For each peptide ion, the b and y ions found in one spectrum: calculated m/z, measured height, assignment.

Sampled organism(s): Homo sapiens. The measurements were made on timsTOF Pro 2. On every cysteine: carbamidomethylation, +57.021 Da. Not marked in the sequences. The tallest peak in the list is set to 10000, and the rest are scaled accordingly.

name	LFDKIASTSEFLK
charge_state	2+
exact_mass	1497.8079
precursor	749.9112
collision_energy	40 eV
Ion m/z | Abundance | Ion
:--- | :--- | :---
376.19 | 5903 | b3
407.27 | 4263 | y3
504.28 | 4917 | b4
617.37 | 9834 | b5
811.42 | 8359 | y7
882.46 | 10000 | y8
995.54 | 4590 | y9
1238.66 | 3279 | y11

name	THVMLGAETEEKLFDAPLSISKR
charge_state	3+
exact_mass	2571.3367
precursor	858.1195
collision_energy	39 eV
Ion m/z | Abundance | Ion
:--- | :--- | :---
239.11 | 2000 | b2
338.18 | 10000 | b3
469.22 | 3999 | b4
567.32 | 1655 | y10(2+)
582.31 | 3242 | b5
703.45 | 1517 | y6
710.37 | 3518 | b7
720.36 | 1448 | b13(2+)
800.50 | 897 | y7
839.41 | 1862 | b8
851.41 | 1448 | b15(2+)
871.54 | 5171 | y8
967.52 | 1586 | y17(2+)
986.56 | 3862 | y9
996.03 | 3862 | y18(2+)
1052.57 | 1655 | y19(2+)
1069.50 | 1655 | b10
1118.09 | 3586 | y20(2+)
1133.63 | 1586 | y10
1167.62 | 1724 | y21(2+)
1198.54 | 690 | b11
1246.72 | 2620 | y11

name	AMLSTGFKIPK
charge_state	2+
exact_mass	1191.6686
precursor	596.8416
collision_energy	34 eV
Ion m/z | Abundance | Ion
:--- | :--- | :---
316.17 | 10000 | b3
357.25 | 10000 | y3
689.43 | 5000 | y6
708.34 | 7114 | b7
877.51 | 7690 | y8
949.52 | 7886 | b9
990.60 | 1923 | y9

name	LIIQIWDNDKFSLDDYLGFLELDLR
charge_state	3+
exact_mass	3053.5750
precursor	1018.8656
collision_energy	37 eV
Ion m/z | Abundance | Ion
:--- | :--- | :---
227.18 | 3157 | b2
288.20 | 3264 | y2
340.26 | 4211 | b3
403.23 | 6211 | y3
453.26 | 1368 | y7(2+)
468.32 | 5684 | b4
516.31 | 5474 | y4
538.31 | 2421 | y9(2+)
581.40 | 5581 | b5
620.34 | 10000 | b10(2+)
645.36 | 2527 | y5
693.87 | 4211 | b11(2+)
758.44 | 3579 | y6
767.48 | 5054 | b6
851.45 | 2737 | b14(2+)
905.51 | 5264 | y7
908.96 | 2421 | b15(2+)
962.53 | 9370 | y8
990.49 | 7261 | b16(2+)
996.55 | 5581 | b8
1030.02 | 2632 | y17(2+)
1047.03 | 2421 | b17(2+)
1075.54 | 2421 | b18(2+)
1075.61 | 4316 | y9
1087.04 | 1473 | y18(2+)
1144.56 | 5474 | y19(2+)
1149.08 | 3157 | b19(2+)
1205.62 | 3579 | b20(2+)
1237.60 | 1053 | y20(2+)
1238.68 | 1263 | y10
1239.67 | 2947 | b10
1270.14 | 3369 | b21(2+)
1294.14 | 6631 | y21(2+)
1326.68 | 1158 | b22(2+)
1353.70 | 1053 | y11
1358.17 | 1053 | y22(2+)
1414.71 | 2316 | y23(2+)
1468.73 | 2211 | y12
1473.77 | 3789 | b12

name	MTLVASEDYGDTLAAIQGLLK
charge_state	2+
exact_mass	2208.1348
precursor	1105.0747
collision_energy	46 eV
Ion m/z | Abundance | Ion
:--- | :--- | :---
260.20 | 2181 | y2
346.18 | 3999 | b3
373.28 | 909 | y3
430.30 | 2455 | y4
445.25 | 3455 | b4
516.29 | 3455 | b5
558.36 | 10000 | y5
603.32 | 2363 | b6
671.45 | 4546 | y6
732.36 | 1000 | b7
742.48 | 4636 | y7
813.52 | 3000 | y8
847.39 | 5361 | b8
926.60 | 1182 | y9
1010.45 | 909 | b9
1027.65 | 2637 | y10
1142.68 | 4819 | y11
1182.50 | 3274 | b11
1199.70 | 3181 | y12
1467.67 | 1000 | b14
1477.79 | 3635 | y14
1538.70 | 1000 | b15
1606.83 | 2091 | y15
1693.86 | 1091 | y16

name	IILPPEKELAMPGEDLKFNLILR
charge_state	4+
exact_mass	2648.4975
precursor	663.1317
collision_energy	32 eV
Ion m/z | Abundance | Ion
:--- | :--- | :---
227.18 | 5684 | b2
288.20 | 3711 | y2
340.26 | 1895 | b3
388.24 | 3484 | y6(2+)
401.29 | 2878 | y3
508.83 | 4849 | y8(2+)
514.37 | 8486 | y4
566.35 | 6060 | y9(2+)
628.41 | 6211 | y5
630.87 | 3105 | y10(2+)
659.38 | 5229 | y11(2+)
695.39 | 2878 | b13(2+)
707.91 | 10000 | y12(2+)
773.43 | 1515 | y13(2+)
775.48 | 3940 | y6
817.43 | 833 | b15(2+)
865.49 | 2500 | y15(2+)
903.58 | 1591 | y7
920.55 | 2954 | b8
994.06 | 757 | y17(2+)
1011.55 | 4092 | b18(2+)
1016.66 | 3408 | y8
1033.63 | 3711 | b9
1058.58 | 3711 | y18(2+)
1068.57 | 757 | b19(2+)
1104.67 | 5835 | b10
1107.10 | 757 | y19(2+)
1131.69 | 757 | y9
1155.63 | 3030 | y20(2+)
1317.75 | 757 | y11
1414.81 | 4243 | y12
1616.88 | 757 | y14

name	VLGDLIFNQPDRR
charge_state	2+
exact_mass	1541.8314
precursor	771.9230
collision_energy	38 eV
Ion m/z | Abundance | Ion
:--- | :--- | :---
213.16 | 1930 | b2
331.22 | 1930 | y2
385.21 | 8423 | b4
498.29 | 8599 | b5
611.38 | 10000 | b6
671.36 | 9121 | y5
932.47 | 2632 | y7
1000.55 | 3860 | b9
1045.55 | 1930 | y8
1158.64 | 1930 | y9
1212.63 | 8945 | b11
1368.73 | 3860 | b12

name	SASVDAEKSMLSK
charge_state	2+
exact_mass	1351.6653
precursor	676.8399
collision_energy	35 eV
Ion m/z | Abundance | Ion
:--- | :--- | :---
347.23 | 1493 | y3
460.20 | 6567 | b5
565.30 | 3135 | y5
693.40 | 5522 | y6
788.38 | 5225 | b8
822.44 | 3433 | y7
893.48 | 3433 | y8
1008.50 | 10000 | y9
1194.60 | 5972 | y11